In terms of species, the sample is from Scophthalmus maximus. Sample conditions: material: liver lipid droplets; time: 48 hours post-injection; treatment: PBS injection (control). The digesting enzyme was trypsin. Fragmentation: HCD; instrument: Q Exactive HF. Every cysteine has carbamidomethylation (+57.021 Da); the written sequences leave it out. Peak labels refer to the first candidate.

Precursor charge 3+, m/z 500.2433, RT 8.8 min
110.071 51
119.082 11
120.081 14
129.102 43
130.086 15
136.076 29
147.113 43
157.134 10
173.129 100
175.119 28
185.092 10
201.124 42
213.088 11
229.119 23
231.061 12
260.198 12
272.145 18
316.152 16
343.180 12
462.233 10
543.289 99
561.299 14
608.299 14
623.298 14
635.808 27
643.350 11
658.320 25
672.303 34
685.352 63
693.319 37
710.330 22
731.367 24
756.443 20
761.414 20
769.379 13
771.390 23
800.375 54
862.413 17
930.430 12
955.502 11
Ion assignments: 543.289 is y5-H2O; 110.071 is imm(H); 201.124 is a2; 693.319 is y13²⁺; 175.119 is y1; 635.808 is y12²⁺; 229.119 is b2; 761.414 is y7; 272.145 is y5-H2O²⁺; 316.152 is a3; 561.299 is y5; 955.502 is y9; 643.350 is y6-NH3; 462.233 is y4
First choice: LDDAEGHTVVSAER (99%)
Modified residues: none
Formula: C61H99N19O25
Calculated monoisotopic mass: 1497.7059 Da
Error: +1.4 ppm
Intensity explained: 38%
Bonds covered: 7 of 13
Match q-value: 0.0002
Measured neutral mass: 1497.708 Da
Order taken from the database: D3-E5, G6-H7, T8-V9, S11-E13